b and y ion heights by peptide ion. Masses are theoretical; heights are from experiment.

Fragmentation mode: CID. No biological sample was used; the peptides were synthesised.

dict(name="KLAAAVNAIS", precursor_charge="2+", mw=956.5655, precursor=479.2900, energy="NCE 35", mz_values=[852.530, 829.478, 739.446, 716.394, 668.409, 645.357, 574.320, 554.366, 503.282, 455.298, 426.769, 404.214, 384.261, 370.227, 334.708, 313.223, 290.171, 277.687, 242.186, 228.152, 219.134], intensity_values=[92, 1, 395, 17, 24, 12, 9, 101, 23, 46, 1000, 85, 39, 340, 6, 18, 4, 1, 3, 1, 23], annotation=["b9", "y9", "b8", "y8", "b7", "y7", "y6", "b6", "y5", "b5", "b9++", "y4", "b4", "b8++", "b7++", "b3", "y3", "b6++", "b2", "b5++", "y2"])

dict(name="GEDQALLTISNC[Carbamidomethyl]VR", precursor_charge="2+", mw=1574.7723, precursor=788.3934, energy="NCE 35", mz_values=[1401.668, 1389.715, 1302.599, 1274.688, 1146.630, 1142.569, 1075.593, 1028.526, 962.509, 941.494, 849.425, 828.410, 759.883, 748.377, 727.362, 695.361, 635.293, 614.278, 548.261, 501.194, 434.218, 430.157, 425.216, 302.098, 274.187], intensity_values=[171, 3, 40, 31, 111, 73, 260, 228, 519, 279, 971, 194, 493, 669, 585, 354, 1000, 241, 451, 87, 135, 34, 28, 35, 35], annotation=["b13", "y12", "b12", "y11", "y10", "b11", "y9", "b10", "y8", "b9", "y7", "b8", "y13++", "y6", "b7", "y12++", "y5", "b6", "y4", "b5", "y3", "b4", "y7++", "b3", "y2"])

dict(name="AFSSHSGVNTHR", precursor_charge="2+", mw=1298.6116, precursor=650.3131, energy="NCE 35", mz_values=[1125.507, 1081.513, 994.481, 988.448, 907.449, 887.401, 773.358, 770.390, 683.358, 674.289, 626.337, 617.268, 614.794, 563.257, 541.260, 530.236, 527.268, 497.744, 454.228, 444.204, 413.226, 393.177, 312.178, 306.145, 219.113], intensity_values=[145, 130, 89, 33, 324, 78, 186, 1000, 542, 84, 188, 597, 157, 158, 660, 279, 246, 136, 263, 35, 146, 19, 68, 13, 35], annotation=["b11", "y10", "y9", "b10", "y8", "b9", "b8", "y7", "y6", "b7", "y5", "b6", "y11++", "b11++", "y10++", "b5", "y4", "y9++", "y8++", "b9++", "y3", "b4", "y2", "b3", "b2"])

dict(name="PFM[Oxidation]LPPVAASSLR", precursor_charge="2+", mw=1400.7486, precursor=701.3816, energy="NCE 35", mz_values=[1304.703, 1227.644, 1157.635, 1114.560, 1027.528, 1010.599, 940.496, 897.515, 869.459, 800.462, 798.422, 703.410, 652.855, 604.341, 602.301, 579.321, 533.304, 505.248, 462.267, 449.261, 400.735, 392.164, 375.235, 352.208, 288.203, 245.128], intensity_values=[4, 7, 77, 2, 4, 151, 12, 1000, 18, 74, 34, 1, 24, 54, 35, 16, 27, 271, 15, 70, 3, 282, 5, 1, 2, 33], annotation=["y12", "b12", "y11", "b11", "b10", "y10", "b9", "y9", "b8", "y8", "b7", "y7", "y12++", "y6", "b5", "y11++", "y5", "b4", "y4", "y9++", "y8++", "b3", "y3", "y7++", "y2", "b2"])

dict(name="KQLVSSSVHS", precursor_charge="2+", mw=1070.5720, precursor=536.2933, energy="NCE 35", mz_values=[966.537, 943.484, 829.478, 815.426, 730.409, 702.342, 643.377, 603.273, 556.345, 516.241, 483.772, 472.246, 469.313, 429.209, 415.243, 408.217, 370.245, 365.708, 351.674, 342.177, 257.161, 243.109], intensity_values=[14, 203, 258, 262, 198, 380, 267, 189, 35, 304, 1000, 122, 350, 87, 68, 35, 82, 22, 43, 39, 59, 97], annotation=["b9", "y9", "b8", "y8", "b7", "y7", "b6", "y6", "b5", "y5", "b9++", "y9++", "b4", "y4", "b8++", "y8++", "b3", "b7++", "y7++", "y3", "b2", "y2"])

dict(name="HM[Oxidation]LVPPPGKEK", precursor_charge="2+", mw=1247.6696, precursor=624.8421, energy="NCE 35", mz_values=[1111.618, 1102.571, 973.529, 964.583, 851.499, 845.434, 788.412, 752.430, 691.360, 655.377, 594.307, 558.325, 556.313, 551.789, 497.254, 487.268, 461.272, 426.253, 423.221, 404.250, 398.186, 394.710, 346.183, 328.192, 297.657, 285.102, 279.666, 276.155], intensity_values=[24, 37, 50, 263, 160, 28, 32, 1000, 22, 54, 243, 105, 229, 118, 670, 45, 31, 43, 8, 6, 83, 18, 11, 11, 15, 110, 3, 26], annotation=["y10", "b10", "b9", "y9", "y8", "b8", "b7", "y7", "b6", "y6", "b5", "y5", "y10++", "b10++", "b4", "b9++", "y4", "y8++", "b8++", "y3", "b3", "b7++", "b6++", "y6++", "b5++", "b2", "y5++", "y2"])

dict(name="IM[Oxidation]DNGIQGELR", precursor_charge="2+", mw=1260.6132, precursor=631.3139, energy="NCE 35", mz_values=[1148.536, 1087.509, 1001.501, 974.425, 886.474, 845.382, 788.361, 772.431, 715.410, 660.302, 602.326, 574.772, 547.218, 501.254, 490.197, 474.267, 417.246, 376.154, 358.208, 288.203, 261.127], intensity_values=[32, 77, 1000, 101, 230, 18, 145, 371, 136, 125, 774, 382, 68, 15, 104, 717, 60, 100, 10, 272, 165], annotation=["y10", "b10", "y9", "b9", "y8", "b8", "b7", "y7", "y6", "b6", "y5", "y10++", "b5", "y9++", "b4", "y4", "y3", "b3", "y6++", "y2", "b2"])

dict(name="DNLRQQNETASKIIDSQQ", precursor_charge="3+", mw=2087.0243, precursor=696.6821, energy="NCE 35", mz_values=[1498.761, 1461.718, 1257.582, 1219.616, 1170.550, 1099.513, 1090.574, 998.465, 989.526, 971.485, 929.984, 918.489, 907.456, 873.442, 869.422, 863.940, 831.457, 806.426, 795.392, 755.379, 749.884, 731.363, 667.333, 629.295, 627.321, 610.312, 590.278, 585.779, 550.260, 545.791, 499.736, 495.267, 477.194, 435.215, 416.232, 378.193, 362.167, 343.161, 314.164, 275.135, 250.135, 230.077], intensity_values=[2, 1, 15, 2, 20, 17, 7, 18, 40, 673, 10, 16, 132, 36, 21, 395, 28, 1000, 27, 9, 98, 10, 23, 72, 41, 46, 51, 71, 79, 11, 57, 9, 106, 6, 3, 6, 26, 11, 5, 15, 2, 7], annotation=["b13", "y13", "b11", "y11", "b10", "b9", "y10", "b8", "y9", "b17++", "y16++", "y8", "b16++", "y15++", "b7", "b15++", "y7", "b14++", "y14++", "b6", "b13++", "y13++", "y12++", "b11++", "b5", "y11++", "y5", "b10++", "b9++", "y10++", "b8++", "y9++", "y4", "b7++", "y7++", "b6++", "y3", "b3", "b5++", "y2", "b4++", "b2"])

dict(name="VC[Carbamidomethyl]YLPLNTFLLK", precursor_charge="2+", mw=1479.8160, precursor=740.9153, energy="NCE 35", mz_values=[1381.755, 1334.718, 1221.724, 1221.634, 1108.550, 1058.661, 961.481, 945.577, 860.433, 848.524, 746.391, 735.440, 691.381, 633.307, 621.397, 611.366, 536.254, 529.834, 520.349, 473.292, 423.170, 373.281, 368.224, 260.197, 260.106], intensity_values=[2, 35, 373, 373, 13, 200, 18, 1000, 17, 17, 2, 8, 73, 12, 37, 19, 208, 4, 38, 16, 269, 19, 3, 122, 122], annotation=["y11", "b11", "y10", "b10", "b9", "y9", "b8", "y8", "b7", "y7", "b6", "y6", "y11++", "b5", "y5", "y10++", "b4", "y9++", "y4", "y8++", "b3", "y3", "y6++", "y2", "b2"])

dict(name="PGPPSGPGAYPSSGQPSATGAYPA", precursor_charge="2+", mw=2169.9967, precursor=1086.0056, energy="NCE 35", mz_values=[1984.904, 1822.824, 1821.840, 1750.803, 1735.792, 1693.782, 1678.771, 1592.734, 1581.718, 1524.697, 1521.697, 1453.659, 1434.665, 1337.612, 1290.596, 1209.553, 1193.543, 1152.532, 1106.511, 1065.500, 1019.479, 978.468, 962.458, 881.415, 834.399, 718.352, 650.314, 647.315, 590.293, 579.277, 493.241, 478.230, 436.219, 421.208, 350.171, 349.187], intensity_values=[203, 104, 99, 5, 35, 29, 19, 61, 1, 6, 22, 112, 3, 422, 573, 26, 4, 55, 56, 40, 49, 26, 24, 1000, 306, 214, 13, 9, 2, 33, 32, 9, 59, 3, 40, 1], annotation=["b22", "y20", "b21", "b20", "y19", "b19", "y18", "b18", "y17", "y16", "b17", "y15", "b16", "b15", "y14", "b14", "y13", "b13", "y12", "b12", "y11", "b11", "y10", "b10", "y9", "b9", "y7", "b8", "b7", "y6", "b6", "y5", "b5", "y4", "y3", "b4"])

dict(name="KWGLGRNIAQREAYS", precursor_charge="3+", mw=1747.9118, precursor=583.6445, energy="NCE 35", mz_values=[1264.639, 1124.632, 1051.517, 996.574, 937.474, 925.537, 824.390, 822.442, 810.916, 753.353, 740.910, 717.876, 705.392, 698.410, 689.365, 640.870, 632.823, 625.294, 604.313, 562.820, 542.309, 526.262, 498.791, 485.287, 469.241, 469.193, 463.272, 412.698, 406.730, 377.180, 372.203, 349.708, 340.150, 315.182, 313.151, 269.113, 243.147, 186.605], intensity_values=[1, 1, 5, 3, 6, 50, 30, 51, 1000, 17, 30, 806, 9, 4, 39, 4, 68, 7, 3, 6, 6, 11, 9, 11, 8, 8, 24, 3, 5, 1, 2, 3, 4, 11, 2, 8, 5, 1], annotation=["y11", "b10", "y9", "b9", "y8", "b8", "y7", "b14++", "y14++", "y6", "b13++", "y13++", "b12++", "b6", "y12++", "b11++", "y11++", "y5", "y10++", "b10++", "b5", "y9++", "b9++", "b4", "y8++", "y4", "b8++", "y7++", "b7++", "y6++", "b3", "b6++", "y3", "b2", "y5++", "y2", "b4++", "b3++"])

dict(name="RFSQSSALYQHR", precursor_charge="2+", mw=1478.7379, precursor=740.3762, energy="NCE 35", mz_values=[1323.644, 1305.633, 1176.576, 1168.575, 1089.544, 1040.516, 961.485, 877.453, 874.453, 787.421, 764.369, 716.384, 693.331, 662.326, 653.320, 606.299, 603.300, 588.791, 584.791, 545.275, 519.267, 481.246, 440.236, 439.230, 437.730, 391.209, 347.169, 312.178, 304.177], intensity_values=[298, 1000, 182, 574, 70, 256, 116, 277, 121, 117, 112, 197, 187, 204, 204, 64, 171, 48, 19, 18, 72, 28, 80, 11, 5, 35, 17, 78, 26], annotation=["y11", "b11", "y10", "b10", "y9", "b9", "y8", "b8", "y7", "y6", "b7", "y5", "b6", "y11++", "b11++", "b5", "y4", "y10++", "b10++", "y9++", "b4", "y8++", "y3", "b8++", "y7++", "b3", "b6++", "y2", "b2"])